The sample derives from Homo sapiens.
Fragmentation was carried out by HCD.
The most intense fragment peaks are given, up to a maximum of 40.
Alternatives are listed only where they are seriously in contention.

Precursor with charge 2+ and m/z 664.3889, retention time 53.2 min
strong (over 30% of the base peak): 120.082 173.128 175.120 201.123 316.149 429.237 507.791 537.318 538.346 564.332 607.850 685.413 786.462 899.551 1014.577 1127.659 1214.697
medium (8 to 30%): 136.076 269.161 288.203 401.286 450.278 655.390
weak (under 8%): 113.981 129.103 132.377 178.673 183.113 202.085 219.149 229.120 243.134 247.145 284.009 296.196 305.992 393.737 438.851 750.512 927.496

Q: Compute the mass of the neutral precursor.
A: Result 1326.763 Da; calc: (m/z − 1.00728) × 2.

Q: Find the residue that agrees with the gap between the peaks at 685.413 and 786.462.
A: Delta = 101.049; match: threonine (T) (residue mass 101.048).

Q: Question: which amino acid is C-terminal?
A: Arginine, symbol R.

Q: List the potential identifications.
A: ISLDLTFHLLR
Match probability: 90%
Close rivals: LSIDLTFHLLR [10%]
These differ only by I and L, which have the same mass.

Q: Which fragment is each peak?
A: 175.120: y1, 288.203: y2, 401.286: y3, 538.346: y4, 685.413: y5, 786.462: y6, 393.737: y6²⁺, 899.551: y7, 450.278: y7²⁺, 1014.577: y8, 507.791: y8²⁺, 1127.659: y9, 564.332: y9²⁺, 1214.697: y10, 607.850: y10²⁺, 201.123: b2, 429.237: b4, 927.496: b8, 183.113: b2-H2O, 296.196: b3-H2O, 173.128: a2, 655.390: parent-H2O²⁺, 229.120: internal-LD, 316.149: internal-SLD, 120.082: Imm-F

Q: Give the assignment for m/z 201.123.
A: The ion at m/z 201.123 is b2, corresponding to the first 2 residues (IS), charge 1+.